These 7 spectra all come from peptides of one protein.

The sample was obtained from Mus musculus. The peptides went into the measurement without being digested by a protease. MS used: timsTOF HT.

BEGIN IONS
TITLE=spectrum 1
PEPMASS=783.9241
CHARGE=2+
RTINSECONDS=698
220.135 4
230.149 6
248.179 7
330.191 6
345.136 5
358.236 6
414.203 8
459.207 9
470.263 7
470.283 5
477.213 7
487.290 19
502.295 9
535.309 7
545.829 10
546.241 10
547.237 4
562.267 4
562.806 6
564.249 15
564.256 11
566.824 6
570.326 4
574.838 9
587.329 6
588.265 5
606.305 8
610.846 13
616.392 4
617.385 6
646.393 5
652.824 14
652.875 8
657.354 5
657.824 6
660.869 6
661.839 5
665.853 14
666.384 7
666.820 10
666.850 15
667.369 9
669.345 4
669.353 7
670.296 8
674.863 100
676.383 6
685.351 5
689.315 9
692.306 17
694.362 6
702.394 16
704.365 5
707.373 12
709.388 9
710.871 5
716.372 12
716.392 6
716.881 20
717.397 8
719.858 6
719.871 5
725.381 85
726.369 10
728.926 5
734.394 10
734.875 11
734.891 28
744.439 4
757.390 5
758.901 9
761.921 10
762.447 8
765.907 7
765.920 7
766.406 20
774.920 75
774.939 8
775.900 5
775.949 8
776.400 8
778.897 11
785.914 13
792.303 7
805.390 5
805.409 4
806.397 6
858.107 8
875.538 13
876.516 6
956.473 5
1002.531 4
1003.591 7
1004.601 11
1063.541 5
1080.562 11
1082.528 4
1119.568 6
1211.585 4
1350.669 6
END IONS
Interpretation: KTKEKFLQSEETV
How sure: 99%
Close rivals: n/a
Assigned peaks: b11 2+ (674.863) | b12 2+ (725.381) | parent-H2O 2+ (774.920) | b4 (487.290) | y6 (692.306) | y5 (564.249) | b11-H2O 2+ (665.853) | b7 (875.538) | b12-H2O 2+ (716.372) | y9 (1080.562) | y5-H2O (546.241) | b8 2+ (502.295) | y4-H2O (459.207) | b6 (762.447) | y11 2+ (669.353) | y4 (477.213) | b8 (1003.591) | b4-NH3 (470.263) | b2 (230.149) | y7 (805.390) | y12-H2O 2+ (710.871) | y12 2+ (719.871) | b6-H2O (744.439)

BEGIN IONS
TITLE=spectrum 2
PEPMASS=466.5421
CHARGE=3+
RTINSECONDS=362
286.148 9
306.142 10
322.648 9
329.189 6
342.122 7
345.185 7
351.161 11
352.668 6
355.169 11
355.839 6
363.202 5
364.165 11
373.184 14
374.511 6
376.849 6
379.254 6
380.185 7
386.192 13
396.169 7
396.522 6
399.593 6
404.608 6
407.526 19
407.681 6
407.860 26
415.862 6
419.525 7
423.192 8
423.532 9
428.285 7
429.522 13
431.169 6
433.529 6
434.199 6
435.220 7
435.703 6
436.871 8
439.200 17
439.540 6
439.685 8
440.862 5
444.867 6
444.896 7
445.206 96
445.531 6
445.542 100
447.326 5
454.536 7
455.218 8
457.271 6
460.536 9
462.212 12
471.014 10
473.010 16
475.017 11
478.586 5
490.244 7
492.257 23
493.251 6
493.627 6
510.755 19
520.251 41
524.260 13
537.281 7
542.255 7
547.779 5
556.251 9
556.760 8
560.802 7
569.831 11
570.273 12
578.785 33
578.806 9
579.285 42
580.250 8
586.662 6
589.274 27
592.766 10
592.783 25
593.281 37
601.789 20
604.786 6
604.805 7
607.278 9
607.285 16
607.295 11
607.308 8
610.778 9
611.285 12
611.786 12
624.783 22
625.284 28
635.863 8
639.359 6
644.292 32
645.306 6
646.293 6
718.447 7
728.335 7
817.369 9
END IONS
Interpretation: RESFSM(+15.99)GSRGHM
How sure: 99%
Close rivals: n/a
Assigned peaks: parent-CH4SO 3+ 13C (445.542) | parent-CH4SO 3+ (445.206) | a5 (579.285) | b4 (520.251) | y6 (644.292) | b11 2+ 13C (625.284) | b5-H2O (589.274) | a4 (492.257) | b11 2+ (624.783) | b5 (607.285) | b3 (373.184) | b3-H2O (355.169) | b10 2+ (556.251) | parent-H2O 3+ (460.536) | y6 2+ (322.648) | b2 (286.148) | y8 2+ (439.685) | a3 (345.185) | y7 2+ (396.169) | y8-NH3 2+ (431.169)

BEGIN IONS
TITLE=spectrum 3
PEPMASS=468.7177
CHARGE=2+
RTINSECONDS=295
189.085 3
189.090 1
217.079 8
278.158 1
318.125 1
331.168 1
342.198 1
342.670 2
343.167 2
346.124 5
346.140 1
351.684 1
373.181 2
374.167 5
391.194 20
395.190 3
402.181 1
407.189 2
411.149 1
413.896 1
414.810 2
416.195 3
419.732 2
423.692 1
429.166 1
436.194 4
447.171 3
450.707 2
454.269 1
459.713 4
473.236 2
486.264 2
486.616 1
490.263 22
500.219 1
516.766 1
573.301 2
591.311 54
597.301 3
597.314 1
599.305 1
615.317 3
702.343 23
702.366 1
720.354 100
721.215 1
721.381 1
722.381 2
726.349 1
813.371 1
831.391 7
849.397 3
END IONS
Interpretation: SEETVRES
How sure: 99%
Close rivals: n/a
Assigned peaks: y6 (720.354) | y5 (591.311) | b6 (702.343) | y4 (490.263) | y3 (391.194) | b2 (217.079) | b7 (831.391) | y3-NH3 (374.167) | b3 (346.124) | parent-H2O 2+ (459.713) | a2 (189.085) | y7 (849.397) | b7 2+ (416.195) | b4 (447.171) | y5-H2O (573.301) | b7-H2O 2+ (407.189) | b6-H2O 2+ (342.670) | internal-ETVR (486.264) | y4-NH3 (473.236) | y3-H2O (373.181) | b7-H2O (813.371) | b4-H2O (429.166)

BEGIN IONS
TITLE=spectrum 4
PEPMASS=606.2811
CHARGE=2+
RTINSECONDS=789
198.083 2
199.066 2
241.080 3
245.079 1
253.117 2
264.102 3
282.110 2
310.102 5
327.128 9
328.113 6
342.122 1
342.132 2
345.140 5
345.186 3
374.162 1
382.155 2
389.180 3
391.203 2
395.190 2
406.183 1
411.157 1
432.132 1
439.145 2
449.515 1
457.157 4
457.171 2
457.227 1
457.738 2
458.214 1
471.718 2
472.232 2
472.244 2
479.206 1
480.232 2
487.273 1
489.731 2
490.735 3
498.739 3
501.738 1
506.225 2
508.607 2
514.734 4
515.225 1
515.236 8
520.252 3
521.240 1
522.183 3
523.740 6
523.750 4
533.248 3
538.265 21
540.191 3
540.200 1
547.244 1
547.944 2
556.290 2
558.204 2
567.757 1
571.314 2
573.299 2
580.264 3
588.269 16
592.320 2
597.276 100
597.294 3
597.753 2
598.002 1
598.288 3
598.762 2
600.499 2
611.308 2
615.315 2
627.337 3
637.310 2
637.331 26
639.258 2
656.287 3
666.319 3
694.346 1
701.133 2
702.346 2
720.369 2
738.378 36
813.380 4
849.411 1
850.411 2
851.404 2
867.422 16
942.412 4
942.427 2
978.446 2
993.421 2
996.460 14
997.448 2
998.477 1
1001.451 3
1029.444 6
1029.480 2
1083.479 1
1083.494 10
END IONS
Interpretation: QSEETVRESF
How sure: 99%
Close rivals: n/a
Assigned peaks: parent-H2O 2+ (597.276) | y6 (738.378) | y5 (637.331) | y4 (538.265) | y7 (867.422) | y8 (996.460) | y9 (1083.494) | b3-H2O (327.128) | b9-NH3 (1029.444) | b9 2+ (523.740) | b3-NH3 (328.113) | b3 (345.140) | b7-NH3 (813.380) | b4-NH3 (457.157) | b8-NH3 (942.412) | b9-H2O 2+ (514.734) | y4-H2O (520.252) | b6-H2O (656.287) | y9-H2O 2+ (533.248) | y8 2+ (498.739) | b5-NH3 (558.204) | y8-H2O (978.446) | b8-NH3 2+ (471.718) | y8-H2O 2+ (489.731) | y3 (382.155) | y6-H2O (720.369) | y2 (253.117) | b8 2+ (480.232) | b9-NH3 2+ (515.225) | y4-NH3 (521.240) | y7-H2O (849.411)

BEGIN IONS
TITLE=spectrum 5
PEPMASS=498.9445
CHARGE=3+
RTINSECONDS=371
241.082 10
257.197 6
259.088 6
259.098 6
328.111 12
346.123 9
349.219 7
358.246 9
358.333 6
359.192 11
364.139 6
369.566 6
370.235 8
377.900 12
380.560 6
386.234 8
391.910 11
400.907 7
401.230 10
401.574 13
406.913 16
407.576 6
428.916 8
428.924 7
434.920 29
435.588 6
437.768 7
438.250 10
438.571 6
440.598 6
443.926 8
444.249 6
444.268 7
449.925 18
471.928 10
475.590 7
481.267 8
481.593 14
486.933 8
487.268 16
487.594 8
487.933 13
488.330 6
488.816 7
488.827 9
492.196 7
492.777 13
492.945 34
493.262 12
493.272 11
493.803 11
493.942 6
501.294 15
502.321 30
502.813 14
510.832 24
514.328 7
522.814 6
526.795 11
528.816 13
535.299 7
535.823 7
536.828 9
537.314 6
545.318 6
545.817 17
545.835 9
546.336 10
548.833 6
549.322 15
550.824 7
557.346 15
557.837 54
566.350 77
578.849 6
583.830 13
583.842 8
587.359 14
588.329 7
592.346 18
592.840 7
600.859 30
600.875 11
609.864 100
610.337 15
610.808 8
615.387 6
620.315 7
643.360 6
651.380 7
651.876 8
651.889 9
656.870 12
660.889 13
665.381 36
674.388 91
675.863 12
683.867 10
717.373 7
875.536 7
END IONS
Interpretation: KKTKEKFLQSEE
How sure: 99%
Close rivals: n/a
Assigned peaks: b10 2+ (609.864) | b11 2+ (674.388) | b9 2+ (566.350) | b9-NH3 2+ (557.837) | b11-H2O 2+ (665.381) | parent-H2O 3+ (492.945) | b10-H2O 2+ (600.859) | b8 2+ (502.321) | b9-H2O 2+ (557.346) | b8-NH3 2+ (493.803) | internal-TKE (359.192) | parent-NH3 3+ (493.272) | y11 2+ (683.867) | b3 (358.246) | y3-H2O (346.123) | y10-H2O 2+ (610.808) | y4 (492.196) | b2 (257.197) | b5 (615.387) | y3 (364.139)

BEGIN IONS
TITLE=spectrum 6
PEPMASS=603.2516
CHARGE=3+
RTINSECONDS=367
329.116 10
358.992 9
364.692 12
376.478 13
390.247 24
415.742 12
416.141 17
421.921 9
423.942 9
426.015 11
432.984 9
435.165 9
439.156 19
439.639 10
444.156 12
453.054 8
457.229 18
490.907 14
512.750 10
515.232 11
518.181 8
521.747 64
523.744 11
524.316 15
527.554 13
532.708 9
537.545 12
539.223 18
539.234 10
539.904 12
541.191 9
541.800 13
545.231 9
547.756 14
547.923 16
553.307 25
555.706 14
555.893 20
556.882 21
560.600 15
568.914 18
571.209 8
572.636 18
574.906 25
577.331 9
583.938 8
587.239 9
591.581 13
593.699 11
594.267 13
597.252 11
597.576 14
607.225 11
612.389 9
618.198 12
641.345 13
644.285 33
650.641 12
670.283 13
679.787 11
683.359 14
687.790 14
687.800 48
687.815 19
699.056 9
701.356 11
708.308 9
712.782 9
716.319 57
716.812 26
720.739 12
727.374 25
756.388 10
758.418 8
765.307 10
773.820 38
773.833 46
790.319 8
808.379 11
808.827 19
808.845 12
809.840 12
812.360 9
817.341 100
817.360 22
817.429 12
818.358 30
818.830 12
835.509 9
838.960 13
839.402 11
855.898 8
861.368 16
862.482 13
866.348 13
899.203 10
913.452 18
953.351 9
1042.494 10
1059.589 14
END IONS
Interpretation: SSSDGSNMEGESSYSKR
How sure: 99%
Close rivals: n/a
Assigned peaks: y15 2+ (817.341) | y9 2+ (521.747) | y13 2+ (716.319) | y12 2+ (687.800) | y14 2+ (773.820) | y11 2+ (644.285) | y4 (553.307) | y6 (727.374) | y3 (390.247) | y15-NH3 2+ (808.827) | y8 2+ (457.229) | y8 (913.452) | b5-H2O (416.141) | parent-NH3 3+ (597.576) | b7-NH3 (618.198) | parent-H2O 3+ (597.252) | y7-NH3 (839.402) | y9 (1042.494) | y14-NH3 2+ (765.307) | y15 3+ (545.231)

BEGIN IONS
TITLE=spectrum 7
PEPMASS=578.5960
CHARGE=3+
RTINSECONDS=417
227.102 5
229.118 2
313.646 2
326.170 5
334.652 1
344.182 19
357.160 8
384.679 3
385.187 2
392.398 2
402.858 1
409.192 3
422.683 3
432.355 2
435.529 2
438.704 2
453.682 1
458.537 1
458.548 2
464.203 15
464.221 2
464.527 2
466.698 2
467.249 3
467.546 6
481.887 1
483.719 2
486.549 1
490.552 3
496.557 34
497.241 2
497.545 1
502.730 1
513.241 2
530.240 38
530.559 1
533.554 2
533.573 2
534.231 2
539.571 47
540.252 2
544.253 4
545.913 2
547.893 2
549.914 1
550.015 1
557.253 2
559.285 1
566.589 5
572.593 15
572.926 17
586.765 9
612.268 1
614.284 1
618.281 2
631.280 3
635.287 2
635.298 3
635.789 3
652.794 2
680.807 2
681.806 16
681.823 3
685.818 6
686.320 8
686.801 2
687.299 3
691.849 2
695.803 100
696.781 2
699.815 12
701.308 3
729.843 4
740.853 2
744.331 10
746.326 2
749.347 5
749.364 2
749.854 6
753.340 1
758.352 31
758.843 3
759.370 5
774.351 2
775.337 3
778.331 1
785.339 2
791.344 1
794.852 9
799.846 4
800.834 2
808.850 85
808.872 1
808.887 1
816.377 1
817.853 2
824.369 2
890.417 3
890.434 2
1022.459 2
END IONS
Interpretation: SMGSRGHMSRSSEPEV
How sure: 99%
Close rivals: n/a
Assigned peaks: b13 2+ (695.803) | b15 2+ (808.850) | y14 2+ (758.352) | y3 (344.182) | parent-NH3 3+ (572.926) | parent-H2O 3+ (572.593) | b14 2+ (744.331) | b7 2+ (357.160) | y12 2+ (686.320) | y14-H2O 2+ 13C (749.854) | y14-H2O 2+ (749.347) | y3-H2O (326.170) | internal-EP (227.102) | b10 2+ (544.253) | b15-H2O 2+ (799.846) | y13 2+ (729.843) | b8 2+ (422.683) | b13-NH3 2+ (687.299) | b12 2+ (631.280) | y8 (890.417) | y2-H2O (229.118) | b13-H2O 2+ (686.801) | y9-NH3 2+ (502.730)

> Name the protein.
Seminal vesicle secretory protein 4 (Svs4, P18419).

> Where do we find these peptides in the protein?
KKTKEKFLQSEE (22-33), KTKEKFLQSEETV (23-35), QSEETVRESF (30-39), SEETVRES (31-38), RESFSMGSRGHM (36-47), SMGSRGHMSRSSEPEV (40-55), SSSDGSNMEGESSYSKR (86-102).

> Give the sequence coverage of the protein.
The sequence coverage is 51 of 113 residues, equal to 45%.